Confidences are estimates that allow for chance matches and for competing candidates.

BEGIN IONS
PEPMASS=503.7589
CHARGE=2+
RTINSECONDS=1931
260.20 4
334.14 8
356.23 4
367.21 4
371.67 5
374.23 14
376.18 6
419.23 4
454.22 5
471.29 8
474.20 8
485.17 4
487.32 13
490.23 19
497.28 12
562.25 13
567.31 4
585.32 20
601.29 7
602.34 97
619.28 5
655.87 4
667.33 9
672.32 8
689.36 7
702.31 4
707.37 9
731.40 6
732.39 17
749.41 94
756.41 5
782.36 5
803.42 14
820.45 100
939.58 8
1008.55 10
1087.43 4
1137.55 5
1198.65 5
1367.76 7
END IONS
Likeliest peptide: GEAFDINKL
Conf.: confident
Other candidates: none found
Chemical formula: C45H71N11O15
Precursor mass error: -9.8 ppm
Matched intensity: 71%
Organism: Homo sapiens
Interpreted peaks: 820.45 y7 | 602.34 y5 | 749.41 y6 | 585.32 y5-17 | 490.23 int FDIN | 732.39 y6-17 | 803.42 y7-17 | 374.23 y3 | 487.32 y4 | 334.14 int AFD | 376.18 int FDI | 731.40 y6-18 | 356.23 y3-18 | 260.20 y2

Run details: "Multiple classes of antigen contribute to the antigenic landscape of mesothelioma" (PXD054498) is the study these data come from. The origin of the sample is Homo sapiens. Conditions of this sample: material: pleural effusion cells; clinical group: epithelioid malignant pleural mesothelioma; extract: HLA class I peptides (W6/32 immunoprecipitation). No enzymatic digestion preceded the measurement of these peptides. Instrument used: Bruker Daltonics timsTOF series.